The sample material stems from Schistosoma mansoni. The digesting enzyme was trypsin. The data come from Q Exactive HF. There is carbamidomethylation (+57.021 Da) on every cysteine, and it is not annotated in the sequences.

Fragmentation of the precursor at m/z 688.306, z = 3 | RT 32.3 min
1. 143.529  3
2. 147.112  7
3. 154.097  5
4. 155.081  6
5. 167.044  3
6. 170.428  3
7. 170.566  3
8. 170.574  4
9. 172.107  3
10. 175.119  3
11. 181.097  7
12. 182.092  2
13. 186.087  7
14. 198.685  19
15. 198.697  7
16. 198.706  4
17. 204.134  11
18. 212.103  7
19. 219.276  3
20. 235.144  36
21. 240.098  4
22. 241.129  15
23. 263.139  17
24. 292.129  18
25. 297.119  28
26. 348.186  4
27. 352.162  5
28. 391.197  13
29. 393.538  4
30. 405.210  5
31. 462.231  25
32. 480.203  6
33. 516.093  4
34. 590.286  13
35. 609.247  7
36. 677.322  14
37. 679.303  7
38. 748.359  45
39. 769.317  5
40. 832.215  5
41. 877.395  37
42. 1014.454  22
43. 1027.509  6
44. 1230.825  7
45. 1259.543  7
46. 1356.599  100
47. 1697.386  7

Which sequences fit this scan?
VYQAGGMPGGMHEASGAGGGSGK
Probability correct: 99%

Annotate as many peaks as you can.
y16 (1356.60), y10 (748.36), y11 (877.40), a2 (235.14), b4 (462.23), y12 (1014.45), int. YQ (292.13), b2 (263.14), y9 (677.32), y8 (590.29), b3 (391.20), y2 (204.13), int. AGG (186.09), int. PGG (212.10), int. PGGMHE (609.25), y1 (147.11), y15 (1259.54), int. PG (155.08), int. PGGMH (480.20), y5 (405.21), y4 (348.19)

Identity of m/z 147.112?
That peak, m/z 147.112, is y1: the last residue (K), charge 1+.

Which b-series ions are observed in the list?
b2, b3 and b4.